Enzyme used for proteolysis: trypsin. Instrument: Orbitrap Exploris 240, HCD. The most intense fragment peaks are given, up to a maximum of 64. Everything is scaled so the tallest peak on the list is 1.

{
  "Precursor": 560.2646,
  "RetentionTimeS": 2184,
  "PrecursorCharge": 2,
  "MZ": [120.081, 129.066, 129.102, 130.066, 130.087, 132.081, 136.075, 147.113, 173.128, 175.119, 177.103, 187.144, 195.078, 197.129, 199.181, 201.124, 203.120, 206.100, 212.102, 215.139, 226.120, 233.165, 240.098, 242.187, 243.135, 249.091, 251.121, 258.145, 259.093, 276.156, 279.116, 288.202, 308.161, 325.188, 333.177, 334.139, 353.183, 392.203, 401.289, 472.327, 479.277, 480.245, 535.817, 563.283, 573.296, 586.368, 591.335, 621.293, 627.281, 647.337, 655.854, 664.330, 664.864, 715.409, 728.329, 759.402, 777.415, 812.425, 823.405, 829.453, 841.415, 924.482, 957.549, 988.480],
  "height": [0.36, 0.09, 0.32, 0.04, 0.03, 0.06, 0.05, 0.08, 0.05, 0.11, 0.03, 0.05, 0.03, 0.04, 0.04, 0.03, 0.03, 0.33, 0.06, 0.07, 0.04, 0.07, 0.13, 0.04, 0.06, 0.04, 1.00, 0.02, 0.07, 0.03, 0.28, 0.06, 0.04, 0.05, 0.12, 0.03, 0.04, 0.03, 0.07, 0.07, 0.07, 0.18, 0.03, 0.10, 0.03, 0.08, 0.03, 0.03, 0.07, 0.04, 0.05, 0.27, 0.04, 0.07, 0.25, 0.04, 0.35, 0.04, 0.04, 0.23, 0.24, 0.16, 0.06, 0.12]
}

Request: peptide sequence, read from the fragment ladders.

Precursor at m/z 560.2646 and 2+, hence neutral mass 1118.515 Da.

y fragments, read from the C-terminus, starting with one water and one proton (19.018):
y1 147.113: +128.095 = K
y2 276.156: +129.043 = E
y3 333.177: +57.021 = G
y4 480.245: +147.068 = F
y5 627.281: +147.036 = M(+15.99)
y6 728.329: +101.048 = T
y7 841.415: +113.086 = L/I
y8 988.480: +147.065 = F
Subtract the last y ion from the whole peptide (MH+): 131.04 = M

Beginning at a proton (1.007), read the b ions from the N-terminus:
b2 279.116: +278.109 = tentatively D + Y, or F + M, order unknown
b3 392.203: +113.087 = L/I

So the match is MFLTM(+15.99)FGEK, and its mass works out to 1118.514 Da. Note that the steps do not separate L from I.

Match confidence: 99%
Interpreted peaks: immonium F 120.081, y1-H2O 129.102, y1-NH3 130.087, y1 147.113, internal LT-CO 187.144, internal LT-H2O 197.129, internal LT 215.139, internal TM(+15.99) 249.091, a2 251.121, y2-H2O 258.145, y2 276.156, b2 279.116, y3 333.177, internal FGE 334.139, b3 392.203, y4 480.245, y5-CH4SO 563.283, y5 627.281, y6-CH4SO 664.330, y6 728.329, y7-CH4SO 777.415, y7-H2O 823.405, y7 841.415, y8-CH4SO 924.482, y8 988.480